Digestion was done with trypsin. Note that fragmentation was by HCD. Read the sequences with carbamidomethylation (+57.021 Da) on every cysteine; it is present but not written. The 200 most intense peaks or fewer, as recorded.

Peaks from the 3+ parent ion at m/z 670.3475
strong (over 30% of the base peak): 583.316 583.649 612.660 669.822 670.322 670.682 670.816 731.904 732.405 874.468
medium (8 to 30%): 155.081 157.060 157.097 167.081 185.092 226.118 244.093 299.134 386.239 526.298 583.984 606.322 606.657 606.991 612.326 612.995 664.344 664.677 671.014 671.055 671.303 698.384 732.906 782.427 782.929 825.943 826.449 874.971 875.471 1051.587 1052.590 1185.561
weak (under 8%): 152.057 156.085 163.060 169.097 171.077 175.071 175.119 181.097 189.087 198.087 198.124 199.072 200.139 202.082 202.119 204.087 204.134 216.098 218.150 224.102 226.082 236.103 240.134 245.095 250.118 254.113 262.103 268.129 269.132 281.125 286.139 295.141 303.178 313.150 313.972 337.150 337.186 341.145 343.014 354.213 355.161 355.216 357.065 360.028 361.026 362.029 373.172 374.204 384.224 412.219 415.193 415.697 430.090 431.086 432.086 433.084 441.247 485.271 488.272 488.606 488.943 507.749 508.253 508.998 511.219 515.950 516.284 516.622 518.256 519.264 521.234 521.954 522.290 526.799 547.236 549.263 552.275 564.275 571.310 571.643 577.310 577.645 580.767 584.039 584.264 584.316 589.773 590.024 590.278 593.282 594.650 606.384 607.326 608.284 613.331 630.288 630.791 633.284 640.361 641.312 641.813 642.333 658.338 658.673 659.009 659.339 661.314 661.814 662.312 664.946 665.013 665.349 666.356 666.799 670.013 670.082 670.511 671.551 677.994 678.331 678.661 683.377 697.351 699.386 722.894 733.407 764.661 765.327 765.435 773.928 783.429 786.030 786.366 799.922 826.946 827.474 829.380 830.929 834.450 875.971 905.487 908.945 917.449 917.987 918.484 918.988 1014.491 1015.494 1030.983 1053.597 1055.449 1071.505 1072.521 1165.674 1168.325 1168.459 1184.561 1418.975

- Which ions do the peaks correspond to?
  218.150 = y2 | 386.239 = y4 | 698.384 = y7 | 1051.587 = y10 | 526.298 = y10^2 | 683.377 = y13^2 | 731.904 = y14^2 | 782.427 = y15^2 | 825.943 = y16^2 | 874.468 = y17^2 | 917.987 = y18^2 | 612.326 = y18^3 | 175.071 = b2 | 262.103 = b3 | 547.236 = b6 | 200.139 = y2-18 | 583.316 = y6-18 | 722.894 = y14-18^2 | 157.060 = b2-18 | 244.093 = b3-18 | 341.145 = b4-18 | 664.344 = precursor-18^3 | 157.097 = SP-28 internal | 167.081 = SP-18 internal | 169.097 = PA internal | 171.077 = ST-18 internal | 185.092 = SP internal | 189.087 = ST internal | 198.087 = SQ-18 internal | 198.124 = PQ-28 internal | 202.082 = SN internal | 216.098 = SQ internal | 226.118 = PQ internal | 240.134 = PAA internal | 268.129 = PST-18 internal | 281.125 = PSN-18 internal | 286.139 = PST internal | 295.141 = PSQ-18 internal | 299.134 = PSN internal | 313.150 = PSQ internal | 354.213 = PQK internal | 373.172 = SPST internal | 412.219 = PSNI internal | 441.247 = QKPS internal | 552.275 = PSQPAA internal | 584.264 = PSTPSN internal | 666.356 = PQKPSQ internal | 245.095 = b3-18 13C | 269.132 = PST-18 internal 13C | 355.216 = PQK internal 13C | 526.799 = y10^2 13C | 612.660 = y18^3 13C | 612.995 = y18^3 13C2 | 613.331 = y18^3 13C3 | 664.677 = precursor-18^3 13C | 665.013 = precursor-18^3 13C2 | 665.349 = precursor-18^3 13C3 | 699.386 = y7 13C | 732.405 = y14^2 13C | 732.906 = y14^2 13C2 | 733.407 = y14^2 13C3 | 782.929 = y15^2 13C | 783.429 = y15^2 13C2 | 826.449 = y16^2 13C | 826.946 = y16^2 13C2 | 874.971 = y17^2 13C | 875.471 = y17^2 13C2 | 875.971 = y17^2 13C3 | 918.484 = y18^2 13C | 918.988 = y18^2 13C2 | 1052.590 = y10 13C | 1053.597 = y10 13C2

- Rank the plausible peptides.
  SSSPSTPSNIPQKPSQPAAK, probability 0.99